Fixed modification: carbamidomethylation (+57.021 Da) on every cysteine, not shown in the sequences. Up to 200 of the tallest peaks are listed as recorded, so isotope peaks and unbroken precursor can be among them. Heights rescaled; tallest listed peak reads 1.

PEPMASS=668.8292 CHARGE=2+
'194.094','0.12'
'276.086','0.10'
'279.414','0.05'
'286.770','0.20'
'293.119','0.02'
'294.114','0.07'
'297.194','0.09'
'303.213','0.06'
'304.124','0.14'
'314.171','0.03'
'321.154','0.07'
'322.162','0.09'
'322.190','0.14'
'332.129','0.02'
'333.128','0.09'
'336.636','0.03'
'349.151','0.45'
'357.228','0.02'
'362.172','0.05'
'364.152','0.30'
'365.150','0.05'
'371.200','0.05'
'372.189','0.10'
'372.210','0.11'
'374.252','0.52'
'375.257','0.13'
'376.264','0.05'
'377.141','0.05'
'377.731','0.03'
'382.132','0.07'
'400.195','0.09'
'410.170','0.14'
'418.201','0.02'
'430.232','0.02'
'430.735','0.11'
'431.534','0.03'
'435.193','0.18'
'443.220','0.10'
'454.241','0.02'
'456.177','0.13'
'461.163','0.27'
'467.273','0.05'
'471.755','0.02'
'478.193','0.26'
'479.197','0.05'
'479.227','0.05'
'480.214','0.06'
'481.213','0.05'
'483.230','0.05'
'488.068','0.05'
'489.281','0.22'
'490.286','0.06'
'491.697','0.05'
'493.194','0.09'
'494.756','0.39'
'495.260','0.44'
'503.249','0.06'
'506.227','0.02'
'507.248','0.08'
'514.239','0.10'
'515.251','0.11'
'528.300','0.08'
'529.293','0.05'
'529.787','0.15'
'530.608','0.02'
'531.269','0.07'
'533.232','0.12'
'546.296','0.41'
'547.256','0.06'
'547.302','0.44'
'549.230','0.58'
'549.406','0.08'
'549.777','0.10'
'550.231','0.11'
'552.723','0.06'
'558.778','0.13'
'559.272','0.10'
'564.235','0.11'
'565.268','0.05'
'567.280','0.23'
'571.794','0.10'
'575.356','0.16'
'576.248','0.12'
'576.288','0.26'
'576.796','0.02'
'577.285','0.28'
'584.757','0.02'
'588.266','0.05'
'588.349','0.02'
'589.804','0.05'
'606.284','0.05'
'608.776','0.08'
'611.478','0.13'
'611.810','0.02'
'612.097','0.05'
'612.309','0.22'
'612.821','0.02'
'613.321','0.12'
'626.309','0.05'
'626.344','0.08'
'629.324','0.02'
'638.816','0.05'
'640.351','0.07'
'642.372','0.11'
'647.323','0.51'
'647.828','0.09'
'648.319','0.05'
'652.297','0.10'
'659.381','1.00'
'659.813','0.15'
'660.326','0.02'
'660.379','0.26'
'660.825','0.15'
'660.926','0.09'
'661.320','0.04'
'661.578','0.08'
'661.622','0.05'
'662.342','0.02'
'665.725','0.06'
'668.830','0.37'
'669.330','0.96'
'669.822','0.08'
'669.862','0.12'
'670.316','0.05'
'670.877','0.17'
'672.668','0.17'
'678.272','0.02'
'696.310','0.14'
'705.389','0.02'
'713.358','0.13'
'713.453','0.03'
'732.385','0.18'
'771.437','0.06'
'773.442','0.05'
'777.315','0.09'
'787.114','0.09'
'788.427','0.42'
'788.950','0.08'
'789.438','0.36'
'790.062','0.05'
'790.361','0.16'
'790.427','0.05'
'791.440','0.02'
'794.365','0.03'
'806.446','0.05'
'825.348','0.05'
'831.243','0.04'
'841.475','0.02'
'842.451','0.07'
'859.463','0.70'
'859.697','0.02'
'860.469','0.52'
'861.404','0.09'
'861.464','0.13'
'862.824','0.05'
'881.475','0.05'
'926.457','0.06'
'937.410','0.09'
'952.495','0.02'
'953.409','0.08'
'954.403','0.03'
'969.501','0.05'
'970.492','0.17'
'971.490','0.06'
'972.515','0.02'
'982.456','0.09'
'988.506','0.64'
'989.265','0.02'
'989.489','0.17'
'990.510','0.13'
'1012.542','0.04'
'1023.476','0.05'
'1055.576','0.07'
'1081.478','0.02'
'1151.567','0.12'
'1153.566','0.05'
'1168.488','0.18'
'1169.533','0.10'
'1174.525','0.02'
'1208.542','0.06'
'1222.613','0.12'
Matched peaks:
303.21  y2
374.25  y3
489.28  y4
546.30  y5
659.38  y6
788.43  y7
859.46  y8
430.23  y8²⁺
988.51  y9
494.76  y9²⁺
1151.57  y10
576.29  y10²⁺
1222.61  y11
611.81  y11²⁺
349.15  b3
478.19  b4
549.23  b5
678.27  b6
357.23  y3-NH3
970.49  y9-H2O
567.28  y10-H2O²⁺
321.15  a3
668.83  precursor²⁺
314.17  AEL internal
364.15  AYE internal
400.20  GDAR internal
493.19  YEAE internal
375.26  y3 13C
376.26  y3 13C2
479.20  b4 13C
490.29  y4 13C
495.26  y9²⁺ 13C
550.23  b5 13C
660.38  y6 13C
789.44  y7 13C
860.47  y8 13C
971.49  y9-H2O 13C
ID: (carb)-AAYEAELGDARK 90%
Modified residues: carbamylation on the N-terminus
Chemical formula: C56H89N17O21
Calculated monoisotopic mass: 1335.6419 Da
Error: +1.5 ppm
Neutral mass: 1335.644 Da
Stretches of unproven order: R11-K12

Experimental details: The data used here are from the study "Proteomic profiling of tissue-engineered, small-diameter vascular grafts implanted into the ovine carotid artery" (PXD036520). Species: Ovis aries. Tissue homogenised in T-PER with protease inhibitors, acetone precipitation, urea, DTT/iodoacetamide, trypsin digestion, stage-tip desalting; label-free shotgun UHPLC-MS/MS on timsTOF Pro. Protein digestion was performed with trypsin. Mass spectrometer: timsTOF Pro.